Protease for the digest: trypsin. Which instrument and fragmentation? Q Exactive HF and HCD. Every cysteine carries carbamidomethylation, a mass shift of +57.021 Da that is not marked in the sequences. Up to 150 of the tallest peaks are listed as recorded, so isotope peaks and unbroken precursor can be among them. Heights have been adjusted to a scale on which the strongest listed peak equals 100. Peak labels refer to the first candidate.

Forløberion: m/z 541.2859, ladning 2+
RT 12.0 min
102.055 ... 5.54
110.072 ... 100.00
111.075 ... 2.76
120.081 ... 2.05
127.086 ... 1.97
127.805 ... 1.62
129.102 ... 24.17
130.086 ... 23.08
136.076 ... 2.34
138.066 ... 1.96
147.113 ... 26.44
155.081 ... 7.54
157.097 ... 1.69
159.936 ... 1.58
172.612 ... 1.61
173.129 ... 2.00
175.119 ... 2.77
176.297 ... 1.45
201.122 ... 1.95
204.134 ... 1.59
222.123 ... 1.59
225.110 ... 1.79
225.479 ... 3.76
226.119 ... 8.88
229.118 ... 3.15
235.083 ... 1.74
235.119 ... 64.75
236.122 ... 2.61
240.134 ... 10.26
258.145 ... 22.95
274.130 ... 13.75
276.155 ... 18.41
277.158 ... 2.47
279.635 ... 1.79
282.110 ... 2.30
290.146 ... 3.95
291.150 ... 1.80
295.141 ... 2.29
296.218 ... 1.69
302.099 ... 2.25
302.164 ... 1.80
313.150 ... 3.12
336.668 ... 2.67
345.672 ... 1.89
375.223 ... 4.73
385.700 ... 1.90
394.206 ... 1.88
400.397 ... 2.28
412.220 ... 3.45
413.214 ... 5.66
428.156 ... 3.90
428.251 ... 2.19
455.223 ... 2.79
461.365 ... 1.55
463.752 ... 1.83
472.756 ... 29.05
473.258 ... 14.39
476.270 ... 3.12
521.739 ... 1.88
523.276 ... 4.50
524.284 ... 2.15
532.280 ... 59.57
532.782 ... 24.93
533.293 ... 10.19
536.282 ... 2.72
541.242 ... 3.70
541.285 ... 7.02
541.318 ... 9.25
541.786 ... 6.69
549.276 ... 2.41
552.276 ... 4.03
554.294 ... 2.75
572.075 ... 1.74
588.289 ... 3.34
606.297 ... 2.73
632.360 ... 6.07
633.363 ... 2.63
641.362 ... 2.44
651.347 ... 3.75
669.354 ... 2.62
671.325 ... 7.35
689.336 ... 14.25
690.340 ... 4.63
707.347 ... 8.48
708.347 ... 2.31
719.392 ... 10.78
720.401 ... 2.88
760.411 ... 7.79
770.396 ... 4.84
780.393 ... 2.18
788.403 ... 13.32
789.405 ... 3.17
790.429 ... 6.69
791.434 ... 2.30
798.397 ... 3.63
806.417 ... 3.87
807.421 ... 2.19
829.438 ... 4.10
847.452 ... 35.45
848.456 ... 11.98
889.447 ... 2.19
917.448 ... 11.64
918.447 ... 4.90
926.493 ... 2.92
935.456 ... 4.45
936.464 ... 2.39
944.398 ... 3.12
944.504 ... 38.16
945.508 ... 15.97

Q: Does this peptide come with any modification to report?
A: No, nothing to report.

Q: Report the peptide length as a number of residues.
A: 11 amino acid residues.

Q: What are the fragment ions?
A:
- 102.055: immonium E
- 110.072: immonium H
- 111.075: immonium H iso1
- 127.086: PG-28 internal
- 129.102: y1-18
- 130.086: y1-17
- 147.113: y1
- 155.081: PG internal
- 157.097: VG internal
- 173.129: TV-28 internal
- 201.122: TV internal
- 226.119: PGA internal
- 229.118: VE internal
- 235.119: b2
- 236.122: b2 iso1
- 258.145: y2-18
- 274.130: b3-18
- 276.155: y2
- 277.158: y2 iso1
- 313.150: PGAS internal
- 375.223: y3
- 412.220: PGASV internal
- 463.752: y10-18(2+)
- 472.756: y10(2+)
- 473.258: y10(2+) iso1
- 476.270: y4
- 532.280: prec-18(2+)
- 532.782: prec-18(2+) iso1
- 533.293: y5
- 541.285: prec(2+)
- 541.786: prec(2+) iso1
- 549.276: b6
- 588.289: b7-18
- 606.297: b7
- 632.360: y6
- 633.363: y6 iso1
- 689.336: b8-18
- 690.340: b8-18 iso1
- 707.347: b8
- 708.347: b8 iso1
- 719.392: y7
- 720.401: y7 iso1
- 788.403: b9-18
- 789.405: b9-18 iso1
- 790.429: y8
- 791.434: y8 iso1
- 806.417: b9
- 807.421: b9 iso1
- 829.438: y9-18
- 847.452: y9
- 848.456: y9 iso1
- 917.448: b10-18
- 918.447: b10-18 iso1
- 926.493: y10-18
- 935.456: b10
- 936.464: b10 iso1
- 944.504: y10
- 945.508: y10 iso1

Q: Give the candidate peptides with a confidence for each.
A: HPGASVGTVEK
How sure: 0.99

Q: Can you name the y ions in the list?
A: y1, y2, y3, y4, y5, y6, y7, y8, y9 and y10.

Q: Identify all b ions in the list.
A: b2, b6, b7, b8, b9 and b10.

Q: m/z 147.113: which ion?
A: At m/z 147.113 the ion is y1, which denotes the last residue (K), charge 1+.